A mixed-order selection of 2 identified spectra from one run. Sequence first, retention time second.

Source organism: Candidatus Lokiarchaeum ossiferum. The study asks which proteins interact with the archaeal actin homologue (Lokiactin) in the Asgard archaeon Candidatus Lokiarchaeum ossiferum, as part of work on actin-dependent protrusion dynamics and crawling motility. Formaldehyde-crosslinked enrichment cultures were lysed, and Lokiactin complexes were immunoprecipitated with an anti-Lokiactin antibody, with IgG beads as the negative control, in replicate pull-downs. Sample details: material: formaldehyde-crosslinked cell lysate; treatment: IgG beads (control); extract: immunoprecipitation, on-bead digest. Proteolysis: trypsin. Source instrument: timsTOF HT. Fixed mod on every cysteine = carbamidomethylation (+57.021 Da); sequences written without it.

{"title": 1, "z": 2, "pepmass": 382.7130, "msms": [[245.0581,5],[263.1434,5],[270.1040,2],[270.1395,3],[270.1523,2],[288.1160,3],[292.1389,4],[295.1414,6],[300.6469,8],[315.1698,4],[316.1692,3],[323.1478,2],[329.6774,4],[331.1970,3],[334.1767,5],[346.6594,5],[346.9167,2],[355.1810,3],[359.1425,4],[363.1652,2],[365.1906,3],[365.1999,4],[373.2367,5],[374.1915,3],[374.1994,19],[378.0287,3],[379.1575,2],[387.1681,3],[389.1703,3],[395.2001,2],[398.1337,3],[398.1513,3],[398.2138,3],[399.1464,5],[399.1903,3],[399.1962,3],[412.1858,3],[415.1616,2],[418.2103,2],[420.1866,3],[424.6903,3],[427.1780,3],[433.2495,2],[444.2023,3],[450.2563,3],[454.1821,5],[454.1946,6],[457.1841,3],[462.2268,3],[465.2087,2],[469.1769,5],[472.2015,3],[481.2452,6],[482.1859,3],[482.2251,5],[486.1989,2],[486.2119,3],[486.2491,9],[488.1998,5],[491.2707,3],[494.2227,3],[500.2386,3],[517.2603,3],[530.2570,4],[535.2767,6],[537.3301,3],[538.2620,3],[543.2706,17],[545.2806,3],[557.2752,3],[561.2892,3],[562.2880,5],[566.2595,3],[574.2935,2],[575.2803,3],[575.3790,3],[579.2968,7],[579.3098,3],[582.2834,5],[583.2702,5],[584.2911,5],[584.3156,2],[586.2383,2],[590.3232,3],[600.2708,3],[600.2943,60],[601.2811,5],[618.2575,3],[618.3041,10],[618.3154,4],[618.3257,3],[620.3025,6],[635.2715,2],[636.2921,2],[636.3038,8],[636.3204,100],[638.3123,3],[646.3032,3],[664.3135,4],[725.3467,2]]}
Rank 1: KGETTTK [0.95]
Assigned peaks:
GET internal	288.1160
b3	315.1698
y3-H2O	331.1970
precursor-NH3²⁺	374.1994
b4-NH3	399.1903
y4	450.2563
b5-NH3	500.2386
b5	517.2603
y5-H2O	561.2892
y5	579.2968
b6-H2O	600.2943
b6-NH3	601.2811
b6	618.3041
y6	636.3204
tR = 10.5 min

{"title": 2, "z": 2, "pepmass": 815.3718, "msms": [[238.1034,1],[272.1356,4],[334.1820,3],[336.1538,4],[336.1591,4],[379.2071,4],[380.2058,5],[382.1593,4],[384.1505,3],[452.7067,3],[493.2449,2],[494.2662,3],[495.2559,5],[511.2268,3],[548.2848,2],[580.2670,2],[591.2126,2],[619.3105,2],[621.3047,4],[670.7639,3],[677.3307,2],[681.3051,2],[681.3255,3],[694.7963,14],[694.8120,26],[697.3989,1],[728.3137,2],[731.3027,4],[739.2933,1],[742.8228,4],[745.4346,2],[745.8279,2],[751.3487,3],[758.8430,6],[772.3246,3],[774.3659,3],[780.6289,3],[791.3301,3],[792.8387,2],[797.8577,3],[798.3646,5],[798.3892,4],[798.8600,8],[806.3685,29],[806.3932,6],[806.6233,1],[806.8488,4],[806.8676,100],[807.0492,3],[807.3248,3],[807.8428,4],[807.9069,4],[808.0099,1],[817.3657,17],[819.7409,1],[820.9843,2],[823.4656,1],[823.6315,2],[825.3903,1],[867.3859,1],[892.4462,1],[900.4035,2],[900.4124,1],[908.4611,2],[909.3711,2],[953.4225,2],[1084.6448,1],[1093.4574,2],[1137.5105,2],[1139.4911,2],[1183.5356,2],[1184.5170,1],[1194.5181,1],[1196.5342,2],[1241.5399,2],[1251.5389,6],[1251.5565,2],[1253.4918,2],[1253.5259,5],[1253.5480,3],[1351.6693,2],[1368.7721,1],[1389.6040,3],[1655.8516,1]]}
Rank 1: QLHGGPSSCSATGTNR [0.99]
Assigned peaks:
y2-NH3	272.1356
b3	379.2071
b5	493.2449
y5	548.2848
y6	619.3105
b7	677.3307
y14²⁺	694.7963
b15²⁺	728.3137
y15-NH3²⁺	742.8228
y15²⁺	751.3487
precursor-H2O²⁺	806.3685
precursor-NH3²⁺	806.8676
y9	953.4225
y11	1137.5105
b12	1183.5356
y12	1194.5181
y13	1251.5389
tR = 14.4 min